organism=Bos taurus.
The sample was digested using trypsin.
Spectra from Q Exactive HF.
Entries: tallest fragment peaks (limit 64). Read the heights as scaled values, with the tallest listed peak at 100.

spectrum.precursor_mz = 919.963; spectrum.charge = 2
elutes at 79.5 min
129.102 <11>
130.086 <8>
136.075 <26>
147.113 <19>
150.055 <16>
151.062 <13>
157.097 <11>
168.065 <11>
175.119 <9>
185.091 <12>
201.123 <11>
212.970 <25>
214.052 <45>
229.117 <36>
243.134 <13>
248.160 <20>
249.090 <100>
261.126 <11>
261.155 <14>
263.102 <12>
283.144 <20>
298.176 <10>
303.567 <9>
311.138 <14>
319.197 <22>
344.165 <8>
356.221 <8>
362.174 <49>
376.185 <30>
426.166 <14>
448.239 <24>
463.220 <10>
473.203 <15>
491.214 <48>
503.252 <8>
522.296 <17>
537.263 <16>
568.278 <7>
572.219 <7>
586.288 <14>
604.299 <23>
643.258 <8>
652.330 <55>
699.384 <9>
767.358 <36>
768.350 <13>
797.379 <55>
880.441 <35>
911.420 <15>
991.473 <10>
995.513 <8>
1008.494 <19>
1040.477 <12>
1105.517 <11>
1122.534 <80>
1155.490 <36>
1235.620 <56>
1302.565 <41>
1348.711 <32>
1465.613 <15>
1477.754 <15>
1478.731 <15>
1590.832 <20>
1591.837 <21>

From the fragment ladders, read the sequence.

Precursor record: m/z 919.963 | charge 2+ | neutral mass 1837.911 Da.

y ions read from the C-terminal end; the starting point is water plus a proton (19.018):
y1 147.113: +128.095 = K
y2 248.160: +101.047 = T
y3 319.197: +71.037 = A
y4 448.239: +129.042 = E
y6 652.330: +204.091 = a gap that fits F + G (order open)
y7 767.358: +115.028 = D
y8 880.441: +113.083 = L/I
y9 1008.494: +128.053 = Q
y10 1122.534: +114.040 = N
y11 1235.620: +113.086 = L/I
y12 1348.711: +113.091 = L/I
y13 1477.754: +129.043 = E
y14 1590.832: +113.078 = L/I
The last y ion falls 248.09 short of MH+, which corresponds to a gap that fits M(+15.99) + T (order open)

We read the b series from the N-terminus, starting from a proton (1.007):
b2 249.090: +248.083 = a gap that fits M(+15.99) + T (order open)
b3 362.174: +113.084 = L/I
b4 491.214: +129.040 = E
b5 604.299: +113.085 = L/I

These singly charged ions give only part of the sequence: (248.083 Da)LELLNQLD(204.091 Da)EATK. L is written for L/I.

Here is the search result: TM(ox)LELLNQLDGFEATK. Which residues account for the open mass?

- TM(ox): calculated 248.083, observed 248.083
- GF: calculated 204.090, observed 204.091
Whole peptide: calculated 1837.913 Da, measured 1837.911.

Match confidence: very high
Ion assignments:
* 129.102 = y1-H2O+
* 130.086 = y1-NH3+
* 147.113 = y1+
* 185.091 = b2-CH4SO+
* 243.134 = LE internal
* 248.160 = y2+
* 249.090 = b2+
* 261.126 = M(ox)L internal
* 298.176 = b3-CH4SO+
* 319.197 = y3+
* 344.165 = b3-H2O+
* 362.174 = b3+
* 448.239 = y4+
* 463.220 = a4+
* 473.203 = b4-H2O+
* 491.214 = b4+
* 503.252 = M(ox)LEL internal
* 586.288 = b5-H2O+
* 604.299 = b5+
* 652.330 = y6+
* 767.358 = y7+
* 880.441 = y8+
* 991.473 = y9-NH3+
* 1008.494 = y9+
* 1105.517 = y10-NH3+
* 1122.534 = y10+
* 1235.620 = y11+
* 1348.711 = y12+
* 1477.754 = y13+
* 1590.832 = y14+
* 1591.837 = y14+ iso1
Probable co-eluting peptide: IDFYFDENPYFENK, charge 2, m/z 920.91; its peaks: b2+ 229.117, y2+ 261.155, b3+ 376.185, y4+ 537.263, y6+ 797.379, y7+ 911.420, y9+ 1155.490, y10+ 1302.565